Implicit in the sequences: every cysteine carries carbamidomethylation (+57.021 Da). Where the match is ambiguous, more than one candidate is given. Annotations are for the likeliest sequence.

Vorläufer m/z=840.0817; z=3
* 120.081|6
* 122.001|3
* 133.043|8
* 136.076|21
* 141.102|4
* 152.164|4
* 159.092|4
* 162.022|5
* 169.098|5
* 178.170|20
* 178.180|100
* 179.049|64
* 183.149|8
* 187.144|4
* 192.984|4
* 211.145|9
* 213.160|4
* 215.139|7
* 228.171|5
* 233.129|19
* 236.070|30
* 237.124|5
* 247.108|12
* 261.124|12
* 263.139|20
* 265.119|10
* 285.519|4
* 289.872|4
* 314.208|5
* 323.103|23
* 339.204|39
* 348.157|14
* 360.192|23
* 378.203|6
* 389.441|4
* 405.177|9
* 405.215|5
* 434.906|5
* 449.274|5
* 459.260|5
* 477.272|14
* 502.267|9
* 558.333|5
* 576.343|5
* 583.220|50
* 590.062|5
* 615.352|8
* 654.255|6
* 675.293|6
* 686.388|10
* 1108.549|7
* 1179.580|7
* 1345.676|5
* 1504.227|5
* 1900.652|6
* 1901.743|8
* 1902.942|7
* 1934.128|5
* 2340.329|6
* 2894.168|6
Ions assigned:
y1 179.049
y5 583.220
PLQ internal 339.204
y2 236.070
b3-H2O 360.192
y3 323.103
imm Y 136.076
PY-CO internal 233.129
b4 477.272
PYS internal 348.157
PY internal 261.124
b2-H2O 247.108
b2 265.119
PLQYLA internal 686.388
PL internal 211.145
PLQY internal 502.267
PYSG internal 405.177
PL-CO internal 183.149
PLQYL internal 615.352
imm C(cam) 133.043
TI internal 215.139
b11 1108.549
y6 654.255
b3 378.203
a2 237.124
b5 576.343
AP internal 169.098
b5-H2O 558.333
LQY internal 405.215
b4-H2O 459.260
TIV internal 314.208
a4 449.274
AP-CO internal 141.102
IV internal 213.160
TI-CO internal 187.144
Candidate: YTIVVSATASDAAPLQYLAPYSGC (confidence 90%)
Modifications: only the fixed ones
Elemental formula: C113H172N26O37S
Bonds covered: 10 of 23
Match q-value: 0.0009
Measured neutral mass: 2517.223 Da
Specificity: one end was not made by the enzyme

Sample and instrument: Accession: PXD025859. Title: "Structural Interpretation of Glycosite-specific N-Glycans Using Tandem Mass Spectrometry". The study develops StrucGP, an algorithm for interpreting site-specific N-glycan structures on intact glycopeptides from tandem mass spectra. Intact glycopeptides from mouse brain, Drosophila cells and a mixture of four standard glycoproteins were analysed, using different combinations of desalting and enrichment columns and exoglycosidase digestions (sialidase, fucosidase, hexosaminidase, galactosidase) to validate the structure assignments. Conditions of this sample: organism: Mus musculus; material: brain; treatment: untreated; extract: MAX glycopeptide enrichment. Digestion was done with trypsin. The instrument in this experiment was Orbitrap Fusion Lumos; ions were fragmented by HCD.